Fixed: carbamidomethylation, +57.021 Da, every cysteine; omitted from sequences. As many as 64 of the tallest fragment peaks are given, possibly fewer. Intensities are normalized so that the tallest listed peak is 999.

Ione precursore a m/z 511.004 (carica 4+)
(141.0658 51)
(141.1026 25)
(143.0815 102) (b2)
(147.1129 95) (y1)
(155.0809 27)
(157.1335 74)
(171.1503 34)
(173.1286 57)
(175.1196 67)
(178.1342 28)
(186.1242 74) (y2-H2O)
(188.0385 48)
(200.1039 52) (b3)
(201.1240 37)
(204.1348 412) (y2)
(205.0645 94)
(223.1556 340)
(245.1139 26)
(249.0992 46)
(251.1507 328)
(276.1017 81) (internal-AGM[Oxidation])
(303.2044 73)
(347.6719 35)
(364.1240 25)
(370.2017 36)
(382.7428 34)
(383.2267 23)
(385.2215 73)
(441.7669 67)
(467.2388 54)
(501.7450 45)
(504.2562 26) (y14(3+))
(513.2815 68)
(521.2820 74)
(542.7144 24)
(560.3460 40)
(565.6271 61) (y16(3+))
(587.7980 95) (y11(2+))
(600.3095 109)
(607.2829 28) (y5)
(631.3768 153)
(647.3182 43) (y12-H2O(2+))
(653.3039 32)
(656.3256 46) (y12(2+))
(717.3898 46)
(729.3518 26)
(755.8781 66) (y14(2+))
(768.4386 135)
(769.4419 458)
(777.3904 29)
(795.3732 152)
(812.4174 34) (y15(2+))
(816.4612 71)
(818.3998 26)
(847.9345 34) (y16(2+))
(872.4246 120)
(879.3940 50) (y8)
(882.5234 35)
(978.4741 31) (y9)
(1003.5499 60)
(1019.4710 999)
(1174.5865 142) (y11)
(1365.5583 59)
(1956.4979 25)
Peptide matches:
1) AAGM[Oxidation]ALAQHPVVNASCKDGK: 99%
Mods: oxidation on M4
Chemical formula: C84H141N27O28S2
Theoretical neutral mass: 2039.9881 Da
Explained intensity: 25%
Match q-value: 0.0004
Order taken from the database: A7-Q8, P10-V11, N13-S15, C16-D18

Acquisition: The sample under study is from Arabidopsis thaliana. Protease used: trypsin. Instrument = Q Exactive. The peak lists were processed by MaxQuant, which moves fragments of known charge to their 1+ m/z.